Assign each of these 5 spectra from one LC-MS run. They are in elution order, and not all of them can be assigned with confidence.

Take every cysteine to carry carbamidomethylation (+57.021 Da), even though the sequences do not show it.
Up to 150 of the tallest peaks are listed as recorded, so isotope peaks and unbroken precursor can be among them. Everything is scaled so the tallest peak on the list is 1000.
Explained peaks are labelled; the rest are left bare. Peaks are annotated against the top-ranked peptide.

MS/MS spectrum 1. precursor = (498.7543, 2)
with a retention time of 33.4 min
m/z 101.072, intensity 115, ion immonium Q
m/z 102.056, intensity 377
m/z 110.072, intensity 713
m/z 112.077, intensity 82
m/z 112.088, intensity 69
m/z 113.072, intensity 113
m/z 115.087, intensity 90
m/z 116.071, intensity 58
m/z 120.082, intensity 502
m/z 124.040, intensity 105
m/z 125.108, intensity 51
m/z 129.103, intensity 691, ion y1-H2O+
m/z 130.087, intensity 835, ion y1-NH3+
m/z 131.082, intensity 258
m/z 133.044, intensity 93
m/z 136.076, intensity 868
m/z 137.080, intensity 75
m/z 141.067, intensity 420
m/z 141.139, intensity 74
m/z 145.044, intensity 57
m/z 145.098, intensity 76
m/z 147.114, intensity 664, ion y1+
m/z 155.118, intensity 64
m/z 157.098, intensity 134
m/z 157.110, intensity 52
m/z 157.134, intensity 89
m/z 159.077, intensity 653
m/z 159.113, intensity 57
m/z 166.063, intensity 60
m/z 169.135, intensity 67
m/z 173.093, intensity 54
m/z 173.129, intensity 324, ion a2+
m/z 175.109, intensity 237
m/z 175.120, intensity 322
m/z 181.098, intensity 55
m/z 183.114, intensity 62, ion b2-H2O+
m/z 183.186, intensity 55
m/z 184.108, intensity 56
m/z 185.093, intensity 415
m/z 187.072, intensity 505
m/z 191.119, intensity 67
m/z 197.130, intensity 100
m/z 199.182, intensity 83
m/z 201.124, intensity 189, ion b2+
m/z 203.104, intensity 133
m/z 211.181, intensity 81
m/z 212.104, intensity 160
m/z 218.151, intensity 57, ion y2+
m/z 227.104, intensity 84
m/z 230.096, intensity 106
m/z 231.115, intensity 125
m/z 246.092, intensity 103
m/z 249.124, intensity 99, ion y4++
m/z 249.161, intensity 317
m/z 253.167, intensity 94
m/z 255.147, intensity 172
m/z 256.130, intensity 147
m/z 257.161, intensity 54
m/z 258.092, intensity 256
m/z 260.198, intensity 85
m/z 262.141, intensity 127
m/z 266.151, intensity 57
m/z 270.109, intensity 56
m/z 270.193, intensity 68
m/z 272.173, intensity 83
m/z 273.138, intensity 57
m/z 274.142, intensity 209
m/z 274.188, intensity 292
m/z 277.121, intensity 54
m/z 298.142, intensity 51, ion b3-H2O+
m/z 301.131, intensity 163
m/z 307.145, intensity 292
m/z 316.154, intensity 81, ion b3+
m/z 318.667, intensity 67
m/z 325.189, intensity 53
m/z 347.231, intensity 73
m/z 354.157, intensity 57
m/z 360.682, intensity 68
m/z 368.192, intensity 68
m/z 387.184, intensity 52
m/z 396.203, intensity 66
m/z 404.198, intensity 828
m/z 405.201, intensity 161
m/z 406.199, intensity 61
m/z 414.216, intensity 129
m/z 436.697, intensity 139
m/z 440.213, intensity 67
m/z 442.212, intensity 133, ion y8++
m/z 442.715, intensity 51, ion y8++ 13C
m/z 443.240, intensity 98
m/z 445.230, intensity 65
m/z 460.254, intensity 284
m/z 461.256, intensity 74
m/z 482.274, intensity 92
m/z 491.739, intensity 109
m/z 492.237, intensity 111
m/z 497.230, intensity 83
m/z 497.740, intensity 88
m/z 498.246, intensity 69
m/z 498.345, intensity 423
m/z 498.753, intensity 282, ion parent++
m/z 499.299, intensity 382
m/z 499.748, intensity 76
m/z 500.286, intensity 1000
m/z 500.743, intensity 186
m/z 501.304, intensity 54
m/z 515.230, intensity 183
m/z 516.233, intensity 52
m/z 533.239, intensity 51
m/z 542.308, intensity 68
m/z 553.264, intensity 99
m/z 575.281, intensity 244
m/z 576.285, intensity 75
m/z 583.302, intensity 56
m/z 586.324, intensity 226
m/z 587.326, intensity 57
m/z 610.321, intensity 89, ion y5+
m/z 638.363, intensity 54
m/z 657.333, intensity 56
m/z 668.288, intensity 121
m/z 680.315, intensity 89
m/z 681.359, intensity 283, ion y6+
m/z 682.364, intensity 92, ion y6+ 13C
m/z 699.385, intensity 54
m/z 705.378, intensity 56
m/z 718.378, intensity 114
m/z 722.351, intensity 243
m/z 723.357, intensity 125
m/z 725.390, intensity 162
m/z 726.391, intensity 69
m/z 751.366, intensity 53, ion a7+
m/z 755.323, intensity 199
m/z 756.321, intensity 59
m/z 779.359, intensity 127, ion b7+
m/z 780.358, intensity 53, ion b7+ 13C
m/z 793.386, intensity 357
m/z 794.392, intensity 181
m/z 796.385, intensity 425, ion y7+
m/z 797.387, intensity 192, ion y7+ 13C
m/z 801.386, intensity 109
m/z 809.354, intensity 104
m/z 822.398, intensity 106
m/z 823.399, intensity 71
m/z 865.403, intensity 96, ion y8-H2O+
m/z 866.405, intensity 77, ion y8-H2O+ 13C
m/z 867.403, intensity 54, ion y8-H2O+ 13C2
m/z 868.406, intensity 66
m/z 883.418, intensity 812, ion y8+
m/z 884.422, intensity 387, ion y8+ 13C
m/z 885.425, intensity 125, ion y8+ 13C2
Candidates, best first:
  LSDAIEQAK plus a sodium ion in place of a proton (+21.982 Da), site not determined | very likely, 90%
Species: Candida albicans

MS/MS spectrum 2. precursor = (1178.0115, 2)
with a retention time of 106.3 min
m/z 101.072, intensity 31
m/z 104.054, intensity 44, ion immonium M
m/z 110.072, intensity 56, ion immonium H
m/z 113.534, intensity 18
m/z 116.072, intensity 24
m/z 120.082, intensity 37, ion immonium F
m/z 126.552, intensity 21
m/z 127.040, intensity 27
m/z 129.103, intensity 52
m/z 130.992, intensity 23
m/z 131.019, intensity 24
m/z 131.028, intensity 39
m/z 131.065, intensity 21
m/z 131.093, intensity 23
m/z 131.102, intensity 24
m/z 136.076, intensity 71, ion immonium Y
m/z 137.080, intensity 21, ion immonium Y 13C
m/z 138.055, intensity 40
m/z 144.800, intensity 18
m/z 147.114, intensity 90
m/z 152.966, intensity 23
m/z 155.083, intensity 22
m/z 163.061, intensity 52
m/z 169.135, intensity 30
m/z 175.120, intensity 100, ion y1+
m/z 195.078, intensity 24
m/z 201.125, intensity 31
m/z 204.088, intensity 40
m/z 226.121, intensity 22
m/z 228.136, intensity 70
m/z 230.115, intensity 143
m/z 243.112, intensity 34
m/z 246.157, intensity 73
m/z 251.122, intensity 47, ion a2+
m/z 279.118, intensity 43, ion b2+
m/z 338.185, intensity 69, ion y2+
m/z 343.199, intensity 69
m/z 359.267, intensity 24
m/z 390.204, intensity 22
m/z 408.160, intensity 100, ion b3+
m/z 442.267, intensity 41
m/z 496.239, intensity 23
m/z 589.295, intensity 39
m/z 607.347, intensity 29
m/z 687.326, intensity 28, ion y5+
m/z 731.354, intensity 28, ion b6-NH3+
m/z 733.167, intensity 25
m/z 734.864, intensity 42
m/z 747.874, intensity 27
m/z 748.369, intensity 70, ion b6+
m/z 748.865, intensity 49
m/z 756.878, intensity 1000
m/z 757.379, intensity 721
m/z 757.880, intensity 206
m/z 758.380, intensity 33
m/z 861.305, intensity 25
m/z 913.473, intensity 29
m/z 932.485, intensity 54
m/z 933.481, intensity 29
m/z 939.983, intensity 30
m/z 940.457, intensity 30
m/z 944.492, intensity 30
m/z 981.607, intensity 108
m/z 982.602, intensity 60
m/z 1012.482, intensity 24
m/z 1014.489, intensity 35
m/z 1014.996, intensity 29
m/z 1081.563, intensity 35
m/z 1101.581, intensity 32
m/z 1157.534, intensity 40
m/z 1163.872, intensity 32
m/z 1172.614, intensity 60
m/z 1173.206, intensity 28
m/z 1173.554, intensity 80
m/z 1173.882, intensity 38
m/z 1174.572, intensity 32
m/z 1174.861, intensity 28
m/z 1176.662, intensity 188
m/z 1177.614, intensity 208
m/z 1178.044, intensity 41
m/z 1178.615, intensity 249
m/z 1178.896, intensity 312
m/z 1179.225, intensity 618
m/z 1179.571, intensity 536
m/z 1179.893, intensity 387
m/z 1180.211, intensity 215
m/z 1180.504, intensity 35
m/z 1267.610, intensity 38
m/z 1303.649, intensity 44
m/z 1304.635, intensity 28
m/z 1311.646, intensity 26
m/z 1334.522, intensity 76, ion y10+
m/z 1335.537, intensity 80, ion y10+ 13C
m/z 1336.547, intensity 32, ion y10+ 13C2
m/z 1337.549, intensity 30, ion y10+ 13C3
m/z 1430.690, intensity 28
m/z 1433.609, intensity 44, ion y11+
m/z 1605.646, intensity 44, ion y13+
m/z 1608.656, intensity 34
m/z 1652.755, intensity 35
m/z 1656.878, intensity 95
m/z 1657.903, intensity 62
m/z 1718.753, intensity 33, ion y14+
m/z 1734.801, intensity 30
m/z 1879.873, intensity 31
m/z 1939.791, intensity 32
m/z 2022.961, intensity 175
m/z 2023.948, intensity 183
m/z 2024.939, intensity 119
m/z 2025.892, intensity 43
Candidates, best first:
  MFEINIGDVPCECTPHDYR isolated at M+2 | very likely, 85%
Species: Candida albicans

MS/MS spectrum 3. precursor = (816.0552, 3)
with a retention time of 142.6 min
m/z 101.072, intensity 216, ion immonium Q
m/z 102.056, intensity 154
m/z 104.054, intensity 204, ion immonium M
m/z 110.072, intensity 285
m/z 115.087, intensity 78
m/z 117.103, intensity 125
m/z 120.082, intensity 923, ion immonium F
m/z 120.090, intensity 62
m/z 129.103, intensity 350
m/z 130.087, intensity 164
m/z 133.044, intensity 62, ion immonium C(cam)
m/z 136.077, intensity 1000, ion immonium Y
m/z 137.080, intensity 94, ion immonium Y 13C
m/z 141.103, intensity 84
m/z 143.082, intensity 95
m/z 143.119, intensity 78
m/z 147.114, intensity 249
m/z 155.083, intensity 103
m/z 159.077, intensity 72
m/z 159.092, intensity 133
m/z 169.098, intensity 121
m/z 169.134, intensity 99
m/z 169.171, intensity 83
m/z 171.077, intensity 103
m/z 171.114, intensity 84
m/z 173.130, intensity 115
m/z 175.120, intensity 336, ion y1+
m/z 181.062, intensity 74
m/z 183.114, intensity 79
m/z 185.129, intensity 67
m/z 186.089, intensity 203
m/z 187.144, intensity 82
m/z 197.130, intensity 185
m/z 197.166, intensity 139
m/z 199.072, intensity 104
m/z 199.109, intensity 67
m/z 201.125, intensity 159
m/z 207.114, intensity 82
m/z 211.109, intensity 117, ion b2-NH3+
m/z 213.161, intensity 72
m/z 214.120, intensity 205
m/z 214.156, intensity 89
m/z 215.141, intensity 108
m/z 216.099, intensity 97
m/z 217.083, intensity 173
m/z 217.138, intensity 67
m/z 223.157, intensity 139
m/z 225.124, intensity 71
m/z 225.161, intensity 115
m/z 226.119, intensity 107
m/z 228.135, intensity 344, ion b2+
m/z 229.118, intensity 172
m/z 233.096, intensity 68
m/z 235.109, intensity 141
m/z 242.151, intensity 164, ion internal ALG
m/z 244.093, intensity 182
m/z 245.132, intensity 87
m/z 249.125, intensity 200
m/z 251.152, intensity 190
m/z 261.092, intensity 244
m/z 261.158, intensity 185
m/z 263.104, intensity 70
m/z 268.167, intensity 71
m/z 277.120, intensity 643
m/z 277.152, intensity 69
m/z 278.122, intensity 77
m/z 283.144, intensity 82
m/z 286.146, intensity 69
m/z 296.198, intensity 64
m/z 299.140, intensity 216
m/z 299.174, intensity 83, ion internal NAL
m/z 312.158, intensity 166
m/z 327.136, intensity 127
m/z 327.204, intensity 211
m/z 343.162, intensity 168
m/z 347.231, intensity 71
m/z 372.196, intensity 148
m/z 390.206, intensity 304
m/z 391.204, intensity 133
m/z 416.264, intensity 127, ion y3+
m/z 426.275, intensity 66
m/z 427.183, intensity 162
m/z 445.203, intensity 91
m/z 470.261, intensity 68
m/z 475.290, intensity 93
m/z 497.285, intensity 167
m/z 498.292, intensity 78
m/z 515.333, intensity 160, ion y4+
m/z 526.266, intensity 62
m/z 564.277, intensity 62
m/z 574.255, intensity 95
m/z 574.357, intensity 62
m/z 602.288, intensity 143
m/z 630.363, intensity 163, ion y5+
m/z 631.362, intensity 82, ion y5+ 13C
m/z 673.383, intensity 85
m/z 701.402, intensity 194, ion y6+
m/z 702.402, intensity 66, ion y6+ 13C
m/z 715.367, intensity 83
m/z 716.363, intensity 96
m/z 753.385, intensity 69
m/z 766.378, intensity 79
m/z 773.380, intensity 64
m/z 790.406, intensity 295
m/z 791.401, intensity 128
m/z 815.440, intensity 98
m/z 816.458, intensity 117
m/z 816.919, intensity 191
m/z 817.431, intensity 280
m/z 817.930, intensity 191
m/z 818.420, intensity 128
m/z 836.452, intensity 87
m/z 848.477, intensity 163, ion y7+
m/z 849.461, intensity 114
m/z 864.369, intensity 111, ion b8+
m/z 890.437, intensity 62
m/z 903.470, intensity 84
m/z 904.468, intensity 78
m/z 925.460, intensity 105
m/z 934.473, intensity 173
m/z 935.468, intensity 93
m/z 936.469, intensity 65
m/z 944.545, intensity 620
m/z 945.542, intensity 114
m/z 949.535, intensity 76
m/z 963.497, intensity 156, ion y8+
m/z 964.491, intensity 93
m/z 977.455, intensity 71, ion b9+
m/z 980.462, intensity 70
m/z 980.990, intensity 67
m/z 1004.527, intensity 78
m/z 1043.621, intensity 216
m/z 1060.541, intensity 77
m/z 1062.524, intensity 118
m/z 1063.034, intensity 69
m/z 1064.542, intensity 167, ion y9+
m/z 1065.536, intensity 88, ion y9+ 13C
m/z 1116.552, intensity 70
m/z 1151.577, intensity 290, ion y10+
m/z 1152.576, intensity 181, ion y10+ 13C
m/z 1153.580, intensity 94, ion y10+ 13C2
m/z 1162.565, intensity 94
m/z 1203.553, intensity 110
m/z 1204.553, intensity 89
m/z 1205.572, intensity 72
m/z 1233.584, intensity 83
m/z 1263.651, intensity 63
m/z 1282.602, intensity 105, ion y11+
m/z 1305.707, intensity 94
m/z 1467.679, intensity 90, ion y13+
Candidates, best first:
  VQYAGCNALGQMSTDFADVIQR isolated at M+2 | near certain, 98%
Species: Candida albicans

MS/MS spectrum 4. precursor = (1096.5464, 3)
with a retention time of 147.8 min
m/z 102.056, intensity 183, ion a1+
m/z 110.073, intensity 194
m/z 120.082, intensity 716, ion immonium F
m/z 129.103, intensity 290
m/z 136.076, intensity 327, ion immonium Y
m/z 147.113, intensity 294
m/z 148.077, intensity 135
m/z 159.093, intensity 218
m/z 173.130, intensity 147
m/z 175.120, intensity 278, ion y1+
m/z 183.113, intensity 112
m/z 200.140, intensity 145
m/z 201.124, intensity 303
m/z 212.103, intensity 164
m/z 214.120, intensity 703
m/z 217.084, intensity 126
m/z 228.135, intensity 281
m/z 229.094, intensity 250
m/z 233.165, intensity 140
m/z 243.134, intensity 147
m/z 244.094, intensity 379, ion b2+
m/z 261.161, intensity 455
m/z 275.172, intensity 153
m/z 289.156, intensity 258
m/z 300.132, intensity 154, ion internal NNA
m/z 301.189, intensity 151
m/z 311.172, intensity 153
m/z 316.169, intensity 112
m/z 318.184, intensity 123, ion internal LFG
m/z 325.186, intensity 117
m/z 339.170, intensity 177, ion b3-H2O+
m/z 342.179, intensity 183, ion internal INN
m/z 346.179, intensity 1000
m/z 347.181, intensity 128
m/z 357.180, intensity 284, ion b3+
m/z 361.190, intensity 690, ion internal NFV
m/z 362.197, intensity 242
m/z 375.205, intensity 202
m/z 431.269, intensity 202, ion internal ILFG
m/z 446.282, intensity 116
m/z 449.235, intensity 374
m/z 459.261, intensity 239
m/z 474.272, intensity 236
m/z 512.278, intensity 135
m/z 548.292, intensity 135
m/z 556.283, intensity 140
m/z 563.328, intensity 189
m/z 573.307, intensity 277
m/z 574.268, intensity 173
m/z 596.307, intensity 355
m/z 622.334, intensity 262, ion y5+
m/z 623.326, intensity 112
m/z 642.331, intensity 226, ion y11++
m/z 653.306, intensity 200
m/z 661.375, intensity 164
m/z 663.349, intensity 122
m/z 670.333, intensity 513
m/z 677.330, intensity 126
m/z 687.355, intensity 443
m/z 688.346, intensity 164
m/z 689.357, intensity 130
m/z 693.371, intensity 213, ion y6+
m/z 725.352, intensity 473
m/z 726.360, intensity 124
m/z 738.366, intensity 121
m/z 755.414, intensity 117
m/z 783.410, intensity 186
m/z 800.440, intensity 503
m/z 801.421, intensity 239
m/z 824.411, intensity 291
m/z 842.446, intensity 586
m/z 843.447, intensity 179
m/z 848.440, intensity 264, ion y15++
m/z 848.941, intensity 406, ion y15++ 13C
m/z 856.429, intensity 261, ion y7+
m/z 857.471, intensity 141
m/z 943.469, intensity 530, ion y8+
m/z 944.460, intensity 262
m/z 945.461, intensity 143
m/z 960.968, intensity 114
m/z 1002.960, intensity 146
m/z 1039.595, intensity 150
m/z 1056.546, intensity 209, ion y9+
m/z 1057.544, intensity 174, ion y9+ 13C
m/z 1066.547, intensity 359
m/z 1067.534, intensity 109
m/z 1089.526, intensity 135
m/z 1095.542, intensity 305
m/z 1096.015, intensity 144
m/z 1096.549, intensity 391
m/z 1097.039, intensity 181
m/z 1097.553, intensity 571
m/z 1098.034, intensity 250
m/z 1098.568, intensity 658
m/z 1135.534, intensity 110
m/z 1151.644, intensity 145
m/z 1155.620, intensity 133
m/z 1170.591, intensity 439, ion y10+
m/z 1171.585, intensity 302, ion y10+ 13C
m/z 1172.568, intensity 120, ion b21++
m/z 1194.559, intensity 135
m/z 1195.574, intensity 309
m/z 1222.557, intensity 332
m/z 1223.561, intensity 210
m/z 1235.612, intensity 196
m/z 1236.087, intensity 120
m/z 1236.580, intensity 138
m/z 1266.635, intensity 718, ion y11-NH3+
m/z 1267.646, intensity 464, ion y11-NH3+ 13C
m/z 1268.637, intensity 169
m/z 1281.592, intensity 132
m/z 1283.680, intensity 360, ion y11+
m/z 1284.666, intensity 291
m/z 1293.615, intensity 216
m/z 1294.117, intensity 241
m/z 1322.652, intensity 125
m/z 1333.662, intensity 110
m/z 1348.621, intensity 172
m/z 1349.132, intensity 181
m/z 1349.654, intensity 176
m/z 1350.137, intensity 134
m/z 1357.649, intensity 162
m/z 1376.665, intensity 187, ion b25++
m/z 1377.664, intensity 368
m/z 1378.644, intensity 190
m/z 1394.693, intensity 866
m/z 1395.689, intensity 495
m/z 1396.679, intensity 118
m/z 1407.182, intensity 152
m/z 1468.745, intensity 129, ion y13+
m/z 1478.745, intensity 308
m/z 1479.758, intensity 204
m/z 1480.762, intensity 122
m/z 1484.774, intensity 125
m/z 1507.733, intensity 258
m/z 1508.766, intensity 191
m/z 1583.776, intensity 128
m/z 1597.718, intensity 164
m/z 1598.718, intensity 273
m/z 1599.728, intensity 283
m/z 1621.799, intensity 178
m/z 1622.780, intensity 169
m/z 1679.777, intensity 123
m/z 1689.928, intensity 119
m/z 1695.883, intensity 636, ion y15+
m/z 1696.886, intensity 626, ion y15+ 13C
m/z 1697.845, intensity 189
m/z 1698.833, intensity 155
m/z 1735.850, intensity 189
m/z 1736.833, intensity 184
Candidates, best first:
  ENILFGKEDATDEEINNALNLSYASNFVR isolated at M+1 | likely, 70%
  ENILFGKEDATDEEIN(+0.98)NALNLSYASNFVR | long shot, 15%
Deamidation and a 13C precursor both add about 1 Da.

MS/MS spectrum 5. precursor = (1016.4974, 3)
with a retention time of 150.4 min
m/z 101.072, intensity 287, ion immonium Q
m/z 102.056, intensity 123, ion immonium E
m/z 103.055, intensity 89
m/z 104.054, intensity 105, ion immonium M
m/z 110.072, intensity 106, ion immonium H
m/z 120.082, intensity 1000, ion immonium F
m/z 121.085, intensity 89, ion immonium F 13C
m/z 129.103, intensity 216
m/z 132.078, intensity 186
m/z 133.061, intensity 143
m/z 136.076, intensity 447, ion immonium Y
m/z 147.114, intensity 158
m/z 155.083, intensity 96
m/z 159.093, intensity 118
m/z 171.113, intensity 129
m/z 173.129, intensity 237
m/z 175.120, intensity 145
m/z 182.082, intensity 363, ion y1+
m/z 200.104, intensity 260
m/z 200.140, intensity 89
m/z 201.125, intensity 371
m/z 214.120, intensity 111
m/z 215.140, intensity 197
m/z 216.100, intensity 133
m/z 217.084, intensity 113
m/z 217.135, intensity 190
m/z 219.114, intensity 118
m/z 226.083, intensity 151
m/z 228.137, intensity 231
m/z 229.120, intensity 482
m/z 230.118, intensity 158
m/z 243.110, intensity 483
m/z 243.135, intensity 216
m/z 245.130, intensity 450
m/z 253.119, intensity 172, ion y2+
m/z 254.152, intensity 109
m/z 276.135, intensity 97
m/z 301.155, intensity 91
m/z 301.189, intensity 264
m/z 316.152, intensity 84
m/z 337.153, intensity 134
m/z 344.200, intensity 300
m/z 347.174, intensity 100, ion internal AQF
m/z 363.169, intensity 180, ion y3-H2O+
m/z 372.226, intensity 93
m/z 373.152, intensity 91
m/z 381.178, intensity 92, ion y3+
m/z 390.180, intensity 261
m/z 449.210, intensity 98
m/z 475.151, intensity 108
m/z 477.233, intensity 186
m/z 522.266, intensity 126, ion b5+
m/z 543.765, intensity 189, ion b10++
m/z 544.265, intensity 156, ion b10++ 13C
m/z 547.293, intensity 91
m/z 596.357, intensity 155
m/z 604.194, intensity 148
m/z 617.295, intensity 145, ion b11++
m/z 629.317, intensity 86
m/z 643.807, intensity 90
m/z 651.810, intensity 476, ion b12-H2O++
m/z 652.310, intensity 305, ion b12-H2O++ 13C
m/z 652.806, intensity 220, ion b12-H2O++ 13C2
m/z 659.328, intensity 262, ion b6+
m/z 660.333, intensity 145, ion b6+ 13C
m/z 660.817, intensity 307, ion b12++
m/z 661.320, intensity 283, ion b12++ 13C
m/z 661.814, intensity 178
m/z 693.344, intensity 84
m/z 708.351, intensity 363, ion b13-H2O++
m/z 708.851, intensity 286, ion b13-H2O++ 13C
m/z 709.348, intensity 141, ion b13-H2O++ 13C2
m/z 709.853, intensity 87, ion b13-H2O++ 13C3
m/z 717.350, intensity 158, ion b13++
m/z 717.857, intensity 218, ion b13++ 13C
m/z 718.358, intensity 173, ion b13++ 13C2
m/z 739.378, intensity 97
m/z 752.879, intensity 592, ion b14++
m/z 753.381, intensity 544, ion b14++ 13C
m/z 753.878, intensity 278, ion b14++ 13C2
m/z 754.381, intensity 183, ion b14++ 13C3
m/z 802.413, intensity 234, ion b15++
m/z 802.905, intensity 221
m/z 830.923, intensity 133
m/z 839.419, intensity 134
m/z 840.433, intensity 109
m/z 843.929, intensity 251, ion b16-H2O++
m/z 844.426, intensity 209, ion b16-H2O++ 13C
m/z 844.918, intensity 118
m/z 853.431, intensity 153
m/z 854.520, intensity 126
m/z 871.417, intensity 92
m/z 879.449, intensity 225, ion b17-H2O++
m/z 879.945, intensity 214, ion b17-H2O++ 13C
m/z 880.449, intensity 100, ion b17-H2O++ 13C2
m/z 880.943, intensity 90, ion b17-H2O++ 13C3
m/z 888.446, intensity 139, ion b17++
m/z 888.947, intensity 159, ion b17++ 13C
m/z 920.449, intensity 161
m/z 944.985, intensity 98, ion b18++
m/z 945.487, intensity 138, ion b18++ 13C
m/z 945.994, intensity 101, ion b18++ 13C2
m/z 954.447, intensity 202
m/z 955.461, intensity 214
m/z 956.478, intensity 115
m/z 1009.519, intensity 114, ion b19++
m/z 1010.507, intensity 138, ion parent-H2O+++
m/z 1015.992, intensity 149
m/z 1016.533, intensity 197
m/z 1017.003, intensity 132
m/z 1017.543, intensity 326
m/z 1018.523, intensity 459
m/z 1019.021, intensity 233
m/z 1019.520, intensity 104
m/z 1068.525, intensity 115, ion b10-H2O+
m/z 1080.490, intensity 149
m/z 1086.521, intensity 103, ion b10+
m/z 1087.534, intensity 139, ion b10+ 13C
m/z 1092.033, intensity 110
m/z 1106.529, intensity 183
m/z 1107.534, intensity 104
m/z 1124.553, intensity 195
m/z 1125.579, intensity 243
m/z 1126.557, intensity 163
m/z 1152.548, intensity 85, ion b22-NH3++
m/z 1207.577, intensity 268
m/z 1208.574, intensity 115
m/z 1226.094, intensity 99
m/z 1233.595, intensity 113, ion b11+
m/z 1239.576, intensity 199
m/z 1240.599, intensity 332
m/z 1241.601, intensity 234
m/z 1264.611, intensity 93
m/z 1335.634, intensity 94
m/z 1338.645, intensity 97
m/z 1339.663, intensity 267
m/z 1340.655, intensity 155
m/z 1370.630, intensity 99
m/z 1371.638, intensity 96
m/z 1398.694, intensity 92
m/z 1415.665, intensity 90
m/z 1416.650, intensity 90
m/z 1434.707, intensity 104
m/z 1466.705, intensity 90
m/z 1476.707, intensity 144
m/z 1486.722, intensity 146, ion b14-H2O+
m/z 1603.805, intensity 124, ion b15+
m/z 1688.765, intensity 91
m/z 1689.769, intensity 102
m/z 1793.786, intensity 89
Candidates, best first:
  SPSHLHPMAQFSIAVTALESESQFAQAY | very likely, 90%
Error: +6.9 ppm
Species: Candida albicans

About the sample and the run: The sample originates from Candida albicans. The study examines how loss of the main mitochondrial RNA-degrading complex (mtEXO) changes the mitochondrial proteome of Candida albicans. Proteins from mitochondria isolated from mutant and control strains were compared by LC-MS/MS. Protein cleavage by trypsin. For these measurements the instrument was LTQ Orbitrap Elite and fragmentation was done by HCD.